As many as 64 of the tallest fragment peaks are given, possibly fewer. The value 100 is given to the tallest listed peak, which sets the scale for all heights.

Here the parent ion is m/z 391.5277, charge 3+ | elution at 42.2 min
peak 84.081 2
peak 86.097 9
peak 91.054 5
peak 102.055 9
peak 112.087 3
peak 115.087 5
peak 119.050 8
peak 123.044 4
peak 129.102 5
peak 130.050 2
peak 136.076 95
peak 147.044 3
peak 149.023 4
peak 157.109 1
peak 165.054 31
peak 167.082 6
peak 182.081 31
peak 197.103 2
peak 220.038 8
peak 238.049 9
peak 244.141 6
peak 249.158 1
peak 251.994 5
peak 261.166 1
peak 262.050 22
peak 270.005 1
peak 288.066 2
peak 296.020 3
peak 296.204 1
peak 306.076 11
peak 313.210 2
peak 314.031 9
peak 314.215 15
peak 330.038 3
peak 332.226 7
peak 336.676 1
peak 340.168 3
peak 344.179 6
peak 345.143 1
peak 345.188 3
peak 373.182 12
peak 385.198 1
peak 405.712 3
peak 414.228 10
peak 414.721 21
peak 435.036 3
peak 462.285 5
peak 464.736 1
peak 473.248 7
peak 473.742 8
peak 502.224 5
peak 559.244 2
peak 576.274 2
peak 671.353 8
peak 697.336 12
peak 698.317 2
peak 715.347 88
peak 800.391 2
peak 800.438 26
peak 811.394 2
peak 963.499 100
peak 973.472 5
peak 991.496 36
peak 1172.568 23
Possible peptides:
- RSEEGRLYY [high]
Modifications: none
Elemental formula: C51H77N15O17
Theoretical neutral mass: 1171.5622 Da
Mass error: -0.8 ppm
Backbone bonds with an ion: 7 of 8
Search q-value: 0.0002
Source protein: Breast cancer metastasis-suppressor 1-like protein (BRMS1L, Q5PSV4)
Protein positions: 255-263
Species: Homo sapiens
Precursor neutral mass: 1171.561 Da
Marked peaks: 963.499: a8; 136.076: immonium Y; 715.347: b6; 991.496: b8; 182.081: y1; 1172.568: prec; 414.721: b7++; 373.182: b3; 697.336: b6-H2O; 102.055: immonium E; 86.097: immonium L/I; 671.353: y5; 244.141: b2; 973.472: b8-H2O; 502.224: b4; 405.712: b7-H2O++; 112.087: immonium R-NH3; 345.188: a3; 559.244: b5; 698.317: b6-NH3; 800.391: y6; 811.394: b7-NH3; 345.143: y2

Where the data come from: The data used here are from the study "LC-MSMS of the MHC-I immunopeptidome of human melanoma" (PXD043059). The sample under study is from Homo sapiens. Experimental condition: extract: MHC class I immunoprecipitated peptides. Was there a digestion step? No, the peptides were measured without protease treatment. The data come from orbitrap.